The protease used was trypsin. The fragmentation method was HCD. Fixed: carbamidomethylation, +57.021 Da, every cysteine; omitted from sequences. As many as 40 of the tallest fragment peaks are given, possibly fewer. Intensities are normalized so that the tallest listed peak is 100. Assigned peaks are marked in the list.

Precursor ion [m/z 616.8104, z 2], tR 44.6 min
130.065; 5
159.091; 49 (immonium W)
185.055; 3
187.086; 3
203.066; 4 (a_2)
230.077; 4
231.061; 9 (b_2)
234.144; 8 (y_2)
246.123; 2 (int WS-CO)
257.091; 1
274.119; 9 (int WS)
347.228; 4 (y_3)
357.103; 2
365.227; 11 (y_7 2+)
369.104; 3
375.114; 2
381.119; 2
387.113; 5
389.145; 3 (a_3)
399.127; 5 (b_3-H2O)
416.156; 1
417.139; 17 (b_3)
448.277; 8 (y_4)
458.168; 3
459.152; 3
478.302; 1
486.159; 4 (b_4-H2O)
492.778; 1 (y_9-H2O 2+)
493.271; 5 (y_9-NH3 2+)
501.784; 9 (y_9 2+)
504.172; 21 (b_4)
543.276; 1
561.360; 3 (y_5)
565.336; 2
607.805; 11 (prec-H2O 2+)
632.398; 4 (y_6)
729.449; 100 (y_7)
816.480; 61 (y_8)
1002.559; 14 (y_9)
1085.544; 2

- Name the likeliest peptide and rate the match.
  DN(+0.98)WSPALTISK
Conf.: high

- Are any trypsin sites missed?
  Zero missed sites.

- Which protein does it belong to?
  Ubiquitin-conjugating enzyme E2 E1 (UBE2E1, P51965), residues 137 to 147; the same sequence is also encoded elsewhere (other genes: 2).